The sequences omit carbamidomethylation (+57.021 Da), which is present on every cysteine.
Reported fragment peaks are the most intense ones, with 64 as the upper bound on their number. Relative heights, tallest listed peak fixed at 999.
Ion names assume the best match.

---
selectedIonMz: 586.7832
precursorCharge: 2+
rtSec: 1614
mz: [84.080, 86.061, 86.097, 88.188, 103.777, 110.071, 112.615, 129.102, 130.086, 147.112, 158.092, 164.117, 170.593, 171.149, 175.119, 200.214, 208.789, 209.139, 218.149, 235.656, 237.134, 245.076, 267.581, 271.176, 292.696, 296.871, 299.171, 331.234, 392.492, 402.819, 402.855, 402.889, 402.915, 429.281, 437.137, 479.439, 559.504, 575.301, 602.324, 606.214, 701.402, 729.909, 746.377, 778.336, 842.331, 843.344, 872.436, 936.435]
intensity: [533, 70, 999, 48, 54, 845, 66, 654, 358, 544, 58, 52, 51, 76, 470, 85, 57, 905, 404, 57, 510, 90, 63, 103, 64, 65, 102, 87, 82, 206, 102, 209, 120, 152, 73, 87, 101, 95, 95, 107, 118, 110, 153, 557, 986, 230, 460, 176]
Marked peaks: 147.11 is y1 +K, 218.15 is y2 +A, 331.23 is y3 +I, 575.30 is y5 +ED, 936.44 is y8 +M[Oxidation]VD, 237.13 is b2 +HV, 842.33 is b7, 129.10 is y1-H2O, 130.09 is y1-NH3, 872.44 is y8-CH4SO, 778.34 is b7-CH4SO, 209.14 is a2, 245.08 is internal DE, 84.08 is imm K-NH3, 86.10 is imm L/I, 110.07 is imm H
Top hit: HVM[Oxidation]VDEDIAK (prob. 99%)
Elemental formula: C49H81N13O18S
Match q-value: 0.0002
Protein: Protein kinase (A0A3Q0KIA3)
Protein positions: 331-340
Taxon: Schistosoma mansoni
Stretches of unproven order: H1-V2, M3-D5, E6-D7

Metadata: The origin of the sample is Schistosoma mansoni. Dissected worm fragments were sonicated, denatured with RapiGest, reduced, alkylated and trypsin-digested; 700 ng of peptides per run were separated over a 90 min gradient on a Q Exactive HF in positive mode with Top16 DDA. Experimental condition: material: esophageal fragment of adult worm; time: adult, 45 days after mouse infection. Peptides were produced with trypsin as the protease. The mass spectrometer was Q Exactive HF.